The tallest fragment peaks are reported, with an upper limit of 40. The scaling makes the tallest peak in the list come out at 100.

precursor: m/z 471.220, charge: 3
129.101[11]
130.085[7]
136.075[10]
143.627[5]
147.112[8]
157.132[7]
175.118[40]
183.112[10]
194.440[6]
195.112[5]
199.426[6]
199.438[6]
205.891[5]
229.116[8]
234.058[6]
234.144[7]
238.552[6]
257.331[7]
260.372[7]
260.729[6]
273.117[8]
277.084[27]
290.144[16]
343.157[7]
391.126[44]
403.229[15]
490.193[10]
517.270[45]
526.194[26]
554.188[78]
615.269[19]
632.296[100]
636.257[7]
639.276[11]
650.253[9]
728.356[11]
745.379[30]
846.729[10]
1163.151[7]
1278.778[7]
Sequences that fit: {"M[Oxidation]ENYLIDNLDR": "almost certain"}
Mods: oxidation on M1 | Chemical formula: C59H94N16O22S | Bond coverage: 9 of 10
Peak assignments:
129.101[11] = unassigned
130.085[7] = unassigned
136.075[10] = imm Y
143.627[5] = unassigned
147.112[8] = unassigned
157.132[7] = unassigned
175.118[40] = y1
183.112[10] = unassigned
194.440[6] = unassigned
195.112[5] = unassigned
199.426[6] = unassigned
199.438[6] = unassigned
205.891[5] = unassigned
229.116[8] = int ID
234.058[6] = unassigned
234.144[7] = unassigned
238.552[6] = unassigned
257.331[7] = unassigned
260.372[7] = unassigned
260.729[6] = unassigned
273.117[8] = y2-NH3
277.084[27] = b2
290.144[16] = y2
343.157[7] = int IDN
391.126[44] = b3
403.229[15] = y3
490.193[10] = b4-CH4SO
517.270[45] = y4
526.194[26] = a4
554.188[78] = b4
615.269[19] = y5-NH3
632.296[100] = y5
636.257[7] = unassigned
639.276[11] = unassigned
650.253[9] = unassigned
728.356[11] = y6-NH3
745.379[30] = y6
846.729[10] = unassigned
1163.151[7] = unassigned
1278.778[7] = unassigned

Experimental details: The digesting enzyme was trypsin. MS/MS on Orbitrap Fusion Lumos, fragmentation by HCD.